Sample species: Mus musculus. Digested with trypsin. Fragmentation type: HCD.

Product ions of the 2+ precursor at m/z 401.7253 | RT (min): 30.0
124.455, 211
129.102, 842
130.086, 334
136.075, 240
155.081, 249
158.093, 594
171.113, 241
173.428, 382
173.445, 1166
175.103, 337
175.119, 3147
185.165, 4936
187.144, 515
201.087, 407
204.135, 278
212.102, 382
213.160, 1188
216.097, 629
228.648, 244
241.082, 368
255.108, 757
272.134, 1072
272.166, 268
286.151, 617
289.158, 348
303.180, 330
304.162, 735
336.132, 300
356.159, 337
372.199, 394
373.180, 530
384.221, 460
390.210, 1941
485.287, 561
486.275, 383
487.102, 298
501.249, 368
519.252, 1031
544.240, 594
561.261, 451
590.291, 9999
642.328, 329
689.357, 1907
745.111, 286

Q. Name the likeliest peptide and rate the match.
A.
1) LVAESQR - 99%

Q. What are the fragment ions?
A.
y1+ +R 175.12
y2+ +Q 303.18
y3+ +S 390.21
y4+ +E 519.25
y5+ +A 590.29
y6+ +V 689.36
b2+ +LV 213.16
y1-NH3+ 158.09
y2-NH3+ 286.15
y3-H2O+ 372.20
y3-NH3+ 373.18
a2+ 185.17
int(VA) 171.11
int(AE) 201.09
int(SQ) 216.10